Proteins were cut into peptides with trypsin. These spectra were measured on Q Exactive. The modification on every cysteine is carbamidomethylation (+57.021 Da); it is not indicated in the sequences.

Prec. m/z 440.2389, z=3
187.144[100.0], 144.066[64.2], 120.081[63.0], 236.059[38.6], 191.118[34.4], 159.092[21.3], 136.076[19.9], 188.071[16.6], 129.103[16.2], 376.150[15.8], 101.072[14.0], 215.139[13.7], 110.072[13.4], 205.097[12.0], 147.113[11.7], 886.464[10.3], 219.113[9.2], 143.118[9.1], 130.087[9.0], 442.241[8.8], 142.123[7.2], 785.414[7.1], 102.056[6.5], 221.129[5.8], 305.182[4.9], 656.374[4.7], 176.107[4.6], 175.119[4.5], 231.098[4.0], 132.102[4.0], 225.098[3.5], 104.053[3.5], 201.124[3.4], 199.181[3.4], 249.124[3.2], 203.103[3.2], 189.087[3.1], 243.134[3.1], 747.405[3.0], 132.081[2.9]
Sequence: TIAFTETIHSAK, probability 99%
Modifications: none; Bonds covered: 7 of 11; Residues whose order the peaks leave open: T1-I2, A3-F4, T7-I8, S10-A11
Fragment annotation: 102.06 -> imm. E | 110.07 -> imm. H | 120.08 -> imm. F | 129.10 -> y1-18 | 130.09 -> y1-17 | 147.11 -> y1 | 187.14 -> a2 | 191.12 -> internal AF-28 | 201.12 -> y2-17 | 203.10 -> internal TE-28 | 215.14 -> b2 | 219.11 -> internal AF | 221.13 -> internal FT-28 | 225.10 -> internal HS | 231.10 -> internal TE | 249.12 -> internal FT | 305.18 -> y3 | 442.24 -> y4 | 656.37 -> y6 | 785.41 -> y7 | 886.46 -> y8